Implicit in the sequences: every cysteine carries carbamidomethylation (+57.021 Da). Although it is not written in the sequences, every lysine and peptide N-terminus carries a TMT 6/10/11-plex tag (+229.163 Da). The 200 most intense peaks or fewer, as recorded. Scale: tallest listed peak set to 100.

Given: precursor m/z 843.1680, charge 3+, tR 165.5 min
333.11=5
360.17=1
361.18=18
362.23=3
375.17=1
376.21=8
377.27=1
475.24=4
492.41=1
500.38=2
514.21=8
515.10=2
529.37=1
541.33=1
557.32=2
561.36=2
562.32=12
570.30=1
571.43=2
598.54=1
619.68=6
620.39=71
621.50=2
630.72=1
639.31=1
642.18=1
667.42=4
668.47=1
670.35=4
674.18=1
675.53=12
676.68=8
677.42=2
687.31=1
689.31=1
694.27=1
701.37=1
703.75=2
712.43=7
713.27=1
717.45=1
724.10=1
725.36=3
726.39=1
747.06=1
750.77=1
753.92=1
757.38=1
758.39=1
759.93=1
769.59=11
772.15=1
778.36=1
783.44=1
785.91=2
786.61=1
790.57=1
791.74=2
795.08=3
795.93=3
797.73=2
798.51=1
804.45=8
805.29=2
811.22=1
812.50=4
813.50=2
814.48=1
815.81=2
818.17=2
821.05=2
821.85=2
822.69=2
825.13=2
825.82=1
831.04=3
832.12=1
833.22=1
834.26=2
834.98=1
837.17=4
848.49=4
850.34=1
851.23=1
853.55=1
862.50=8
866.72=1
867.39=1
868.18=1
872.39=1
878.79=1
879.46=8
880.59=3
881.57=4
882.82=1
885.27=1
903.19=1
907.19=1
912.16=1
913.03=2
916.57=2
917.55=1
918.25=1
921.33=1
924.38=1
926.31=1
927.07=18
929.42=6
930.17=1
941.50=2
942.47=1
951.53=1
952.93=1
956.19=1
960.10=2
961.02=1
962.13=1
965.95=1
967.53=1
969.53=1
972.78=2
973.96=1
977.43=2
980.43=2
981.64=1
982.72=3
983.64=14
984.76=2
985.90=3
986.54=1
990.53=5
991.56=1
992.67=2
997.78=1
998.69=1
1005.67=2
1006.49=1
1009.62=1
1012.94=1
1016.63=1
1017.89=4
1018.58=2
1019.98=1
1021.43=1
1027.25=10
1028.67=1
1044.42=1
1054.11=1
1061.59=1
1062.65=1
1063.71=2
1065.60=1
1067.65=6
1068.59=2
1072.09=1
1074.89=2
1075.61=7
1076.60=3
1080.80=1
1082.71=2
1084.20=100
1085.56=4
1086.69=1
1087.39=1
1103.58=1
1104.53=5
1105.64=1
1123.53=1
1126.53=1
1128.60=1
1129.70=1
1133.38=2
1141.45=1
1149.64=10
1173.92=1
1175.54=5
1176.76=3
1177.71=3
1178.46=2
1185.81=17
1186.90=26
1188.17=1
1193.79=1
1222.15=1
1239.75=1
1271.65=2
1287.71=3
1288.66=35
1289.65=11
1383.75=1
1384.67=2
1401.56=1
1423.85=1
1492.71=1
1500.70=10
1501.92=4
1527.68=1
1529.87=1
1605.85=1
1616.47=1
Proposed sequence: MPVIKPDIANWELSVK
ID confidence: 0.99
Modifications: only the fixed ones
Calculated mass: 2526.4852 Da
Share of listed intensity explained: 55%
Protein: Propionyl-CoA carboxylase alpha chain, mitochondrial (PCCA, P05165)
Residues: 549-564
Species: Homo sapiens
Order not fixed by the main ion series: P2-V3, P6-D7
Assignments: y(15)++ at 1084.20, b(7)++ or y(12)+++ at 620.39, y(9) at 1288.66, b(1) at 361.18, b(12)++ at 927.07, b(13)++ at 983.64, y(3) at 562.32, y(4) at 675.53, y(9) 13C at 1289.65, b(10)++ at 769.59, y(11) at 1500.70, b(14)++ at 1027.25, y(5) at 804.45, y(1) at 376.21, b(5)++ at 514.21, b(11)++ at 862.50, b(9)++ at 712.43, b(15)-H2O++ at 1067.65, y(12)++ at 929.42, y(6) at 990.53, a(1) at 333.11, y(8) at 1175.54, y(7) at 1104.53, y(2) at 475.24, b(4) at 670.35, b(1) 13C at 362.23, b(3) at 557.32, y(5) 13C at 805.29, y(7) 13C at 1105.64, y(1) 13C at 377.27, y(6) 13C at 991.56

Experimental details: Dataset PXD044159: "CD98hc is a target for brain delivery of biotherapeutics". Origin (species): Homo sapiens. The digestion used trypsin. Instrument = Orbitrap Fusion; fragmentation = CID. The fragment scans are low resolution (about ±0.5 m/z).